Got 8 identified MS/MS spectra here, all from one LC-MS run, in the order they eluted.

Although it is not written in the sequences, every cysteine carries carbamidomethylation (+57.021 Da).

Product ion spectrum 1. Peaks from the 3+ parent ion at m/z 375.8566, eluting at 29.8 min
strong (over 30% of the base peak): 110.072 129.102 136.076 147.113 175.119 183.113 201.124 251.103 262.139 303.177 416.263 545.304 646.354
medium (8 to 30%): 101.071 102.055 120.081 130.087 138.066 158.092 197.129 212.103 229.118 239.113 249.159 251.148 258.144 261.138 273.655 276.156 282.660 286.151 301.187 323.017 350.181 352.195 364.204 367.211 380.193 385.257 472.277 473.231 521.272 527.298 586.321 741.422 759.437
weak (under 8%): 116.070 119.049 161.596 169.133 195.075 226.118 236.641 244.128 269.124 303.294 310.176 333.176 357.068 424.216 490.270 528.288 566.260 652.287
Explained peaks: 147.113 -> y1 +K, 262.139 -> y2 +D, 333.176 -> y3 +A, 251.148 -> b2 +IH, 380.193 -> b3 +E, 226.118 -> b4^2+ +A, 566.260 -> b5 +D, 129.102 -> y1-18, 130.087 -> y1-17, 244.128 -> y2-18, 352.195 -> a3, 102.055 -> imm E, 110.072 -> imm H
Best match: IHEADINADK, probability 99%
Probably co-isolated: KTHLTELQR (3+), giving 175.119 -> y1, 303.177 -> y2, 367.211 -> b3, 416.263 -> y3, 545.304 -> y4, 646.354 -> y5, 759.437 -> y6

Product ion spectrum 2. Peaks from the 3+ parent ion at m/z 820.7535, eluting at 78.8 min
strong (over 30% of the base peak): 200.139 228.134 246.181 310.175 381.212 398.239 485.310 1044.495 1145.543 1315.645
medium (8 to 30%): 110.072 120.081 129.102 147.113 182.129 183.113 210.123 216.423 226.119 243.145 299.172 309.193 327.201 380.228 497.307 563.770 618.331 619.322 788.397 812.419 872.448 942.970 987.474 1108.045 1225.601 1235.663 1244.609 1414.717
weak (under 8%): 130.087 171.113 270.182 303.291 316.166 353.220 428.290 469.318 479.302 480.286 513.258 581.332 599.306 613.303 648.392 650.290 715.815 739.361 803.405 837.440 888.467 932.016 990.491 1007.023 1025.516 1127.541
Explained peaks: 147.113 -> y1 +K, 246.181 -> y2 +V, 888.467 -> y7, 1025.516 -> y8 +H, 513.258 -> y8^2+, 1235.663 -> y10 +PI, 618.331 -> y10^2+, 942.970 -> y17^2+, 1007.023 -> y18^2+ +K, 788.397 -> b7, 563.770 -> b11^2+, 1225.601 -> b12 +V, 613.303 -> b12^2+, 1108.045 -> b20^2+, 129.102 -> y1-18, 130.087 -> y1-17, 316.166 -> b3-18, 110.072 -> imm H, 120.081 -> imm F
Best match: VSFNKPDSHGGVPIHHYQVDVK, probability 90%
Probably co-isolated: QVVAVTGDGTNDGPALK (2+), giving 228.134 -> b2, 327.201 -> b3, 398.239 -> b4, 428.290 -> y4, 485.310 -> y5, 497.307 -> b5, 872.448 -> y9, 987.474 -> y10, 1044.495 -> y11, 1145.543 -> y12, 1244.609 -> y13, 1315.645 -> y14, 1414.717 -> y15

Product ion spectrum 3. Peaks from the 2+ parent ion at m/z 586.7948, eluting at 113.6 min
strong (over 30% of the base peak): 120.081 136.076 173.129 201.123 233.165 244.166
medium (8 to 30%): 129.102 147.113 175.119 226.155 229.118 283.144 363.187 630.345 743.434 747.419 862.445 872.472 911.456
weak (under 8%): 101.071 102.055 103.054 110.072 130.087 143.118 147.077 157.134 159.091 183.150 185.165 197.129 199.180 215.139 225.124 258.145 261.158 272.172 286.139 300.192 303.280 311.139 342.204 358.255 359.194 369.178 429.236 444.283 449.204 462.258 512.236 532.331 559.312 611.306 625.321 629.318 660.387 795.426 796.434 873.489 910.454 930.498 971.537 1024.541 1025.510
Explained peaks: 175.119 -> y1 +R, 532.331 -> y4 +IML, 660.387 -> y6 +GA, 747.419 -> y7 +S, 862.445 -> y8 +D, 1025.510 -> y9 +Y, 311.139 -> b2 +FY, 283.144 -> a2, 120.081 -> imm F, 136.076 -> imm Y
Best match: FYDSGAIMLR, probability 99%
Probably co-isolated: SLVEIADTVPK (2+), giving 147.113 -> y1, 201.123 -> b2, 244.166 -> y2, 300.192 -> b3, 429.236 -> b4, 444.283 -> y4, 559.312 -> y5, 630.345 -> y6, 743.434 -> y7, 872.472 -> y8, 971.537 -> y9

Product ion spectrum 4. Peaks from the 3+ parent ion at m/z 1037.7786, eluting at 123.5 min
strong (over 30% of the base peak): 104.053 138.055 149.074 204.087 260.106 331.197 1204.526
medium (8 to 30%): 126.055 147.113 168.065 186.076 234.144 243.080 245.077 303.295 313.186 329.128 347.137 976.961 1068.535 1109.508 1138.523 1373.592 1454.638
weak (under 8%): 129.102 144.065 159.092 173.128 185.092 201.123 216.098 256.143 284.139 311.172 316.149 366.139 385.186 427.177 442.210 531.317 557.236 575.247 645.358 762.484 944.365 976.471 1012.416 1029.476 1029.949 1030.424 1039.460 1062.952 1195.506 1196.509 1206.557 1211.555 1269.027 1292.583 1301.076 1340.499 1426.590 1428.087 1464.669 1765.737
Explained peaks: 147.113 -> y1 +K, 234.144 -> y2 +S, 331.197 -> y3 +P, 531.317 -> y5 +SI, 645.358 -> y6 +N, 1068.535 -> y9 +PYY, 1464.669 -> y13, 1765.737 -> y16 +EGD, 1012.416 -> y18^2+ +EE, 1062.952 -> y19^2+ +T, 1204.526 -> y21^2+ +PW, 1269.027 -> y22^2+ +E, 1426.590 -> y25^2+ +SLD, 260.106 -> b2 +MQ, 347.137 -> b3 +S, 575.247 -> b5 +LD, 129.102 -> y1-18, 313.186 -> y3-18, 1195.506 -> y21-18^2+, 243.080 -> b2-17, 329.128 -> b3-18, 442.210 -> b4-18, 557.236 -> b5-18, 173.128 -> SL-28 internal, 185.092 -> PS internal, 201.123 -> SL internal, 216.098 -> QS internal, 245.077 -> DE internal, 256.143 -> PW-28 internal, 284.139 -> PW internal, 316.149 -> SLD internal, 385.186 -> PWT internal, 104.053 -> imm M, 159.092 -> imm W
Best match: MQSLDEPWTEEEGDGSDHPYYNSIPSK, probability 99%

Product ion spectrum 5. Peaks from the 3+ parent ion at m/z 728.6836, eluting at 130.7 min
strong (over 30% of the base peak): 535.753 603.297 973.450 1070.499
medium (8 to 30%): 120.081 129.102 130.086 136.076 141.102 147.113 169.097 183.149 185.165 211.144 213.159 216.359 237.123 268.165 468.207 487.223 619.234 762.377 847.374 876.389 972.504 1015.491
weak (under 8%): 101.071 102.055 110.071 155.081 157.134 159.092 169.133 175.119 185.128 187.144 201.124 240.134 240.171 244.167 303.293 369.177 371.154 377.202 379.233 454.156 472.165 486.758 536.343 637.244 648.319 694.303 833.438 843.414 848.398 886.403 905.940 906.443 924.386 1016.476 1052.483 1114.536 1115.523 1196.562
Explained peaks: 147.113 -> y1 +K, 377.202 -> y3 +TE, 603.297 -> y5 +PE, 876.389 -> y8 +GTD, 973.450 -> y9 +P, 487.223 -> y9^2+, 1070.499 -> y10 +P, 535.753 -> y10^2+, 637.244 -> b6, 847.374 -> b8 +PI, 1114.536 -> b11 +PAV, 129.102 -> y1-18, 130.086 -> y1-17, 1052.483 -> y10-18, 472.165 -> b5-18, 619.234 -> b6-18, 102.055 -> a1, 141.102 -> PA-28 internal, 155.081 -> PG internal, 169.097 -> PA internal, 183.149 -> PI-28 internal, 211.144 -> PI internal, 268.165 -> PAV internal, 371.154 -> PGTD internal, 379.233 -> PIPA internal, 468.207 -> PPGTD internal, 120.081 -> imm F
Best match: ESGTDFPIPAVPPGTDPETEK, probability 90%

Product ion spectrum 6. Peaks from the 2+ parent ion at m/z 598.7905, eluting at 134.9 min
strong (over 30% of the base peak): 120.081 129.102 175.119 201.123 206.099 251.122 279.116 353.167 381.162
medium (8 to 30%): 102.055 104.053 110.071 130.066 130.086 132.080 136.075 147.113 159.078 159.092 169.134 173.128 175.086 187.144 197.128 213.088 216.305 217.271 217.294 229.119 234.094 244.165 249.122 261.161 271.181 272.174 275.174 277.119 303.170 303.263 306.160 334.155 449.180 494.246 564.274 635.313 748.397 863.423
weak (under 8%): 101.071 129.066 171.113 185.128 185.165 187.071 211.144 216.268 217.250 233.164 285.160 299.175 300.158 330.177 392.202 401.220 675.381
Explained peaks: 175.119 -> y1 +R, 401.220 -> y3 +PE, 564.274 -> y4 +Y, 635.313 -> y5 +A, 748.397 -> y6 +L, 863.423 -> y7 +D, 334.155 -> b2 +FW, 449.180 -> b3 +D, 306.160 -> a2, 102.055 -> imm E, 120.081 -> imm F, 136.075 -> imm Y, 159.092 -> imm W
Best match: FWDLAYPER, probability 99%

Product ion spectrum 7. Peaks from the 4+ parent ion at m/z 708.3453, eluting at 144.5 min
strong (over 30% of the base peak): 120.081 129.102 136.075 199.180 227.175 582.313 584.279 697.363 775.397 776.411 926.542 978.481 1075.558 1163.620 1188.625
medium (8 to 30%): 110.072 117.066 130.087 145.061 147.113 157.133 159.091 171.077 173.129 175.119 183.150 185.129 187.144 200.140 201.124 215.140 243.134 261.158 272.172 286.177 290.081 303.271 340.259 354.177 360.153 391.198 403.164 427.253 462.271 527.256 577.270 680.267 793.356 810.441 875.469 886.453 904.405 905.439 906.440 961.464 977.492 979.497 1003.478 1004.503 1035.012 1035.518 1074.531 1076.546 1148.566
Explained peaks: 147.113 -> y1 +K, 261.158 -> y2 +N, 527.256 -> y4 +HE, 584.279 -> y5 +G, 697.363 -> y6 +L, 810.441 -> y7 +I, 1163.620 -> y11, 582.313 -> y11^2+, 978.481 -> y17^2+, 145.061 -> b2 +GS, 360.153 -> b4 +NT, 129.102 -> y1-18, 130.087 -> y1-17, 117.066 -> a2, 354.177 -> PAAN internal, 403.164 -> CEL internal, 110.072 -> imm H, 120.081 -> imm F
Best match: GSNTCELIFEDCKIPAANILGHENK, probability 90%

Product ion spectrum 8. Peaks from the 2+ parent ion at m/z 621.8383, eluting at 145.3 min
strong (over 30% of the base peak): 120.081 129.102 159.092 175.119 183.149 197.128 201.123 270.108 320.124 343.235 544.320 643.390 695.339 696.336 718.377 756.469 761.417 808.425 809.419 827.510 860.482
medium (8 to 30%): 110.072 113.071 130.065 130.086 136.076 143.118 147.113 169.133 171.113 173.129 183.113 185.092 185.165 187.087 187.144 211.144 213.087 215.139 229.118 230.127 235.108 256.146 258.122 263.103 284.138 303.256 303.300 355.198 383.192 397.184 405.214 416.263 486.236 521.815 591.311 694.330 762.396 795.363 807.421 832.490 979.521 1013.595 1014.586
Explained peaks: 175.119 -> y1 +R, 591.311 -> y5, 761.417 -> y7 +GL, 860.482 -> y8 +V, 213.087 -> b2 +DP, 270.108 -> b3 +G, 383.192 -> b4 +I, 185.092 -> a2, 355.198 -> a4
Best match: DPGIVGLLTSDR, probability 99%
Probably co-isolated: EVWALVQAGIR (2+), giving 229.118 -> b2, 416.263 -> y4, 486.236 -> b4, 544.320 -> y5, 643.390 -> y6, 756.469 -> y7, 827.510 -> y8, 1013.595 -> y9

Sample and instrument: Sample organism: Homo sapiens. Conditions of this sample: material: brain tissue; clinical group: control. The peptides result from digestion with trypsin. Note that the data were acquired on Q Exactive HF with HCD fragmentation.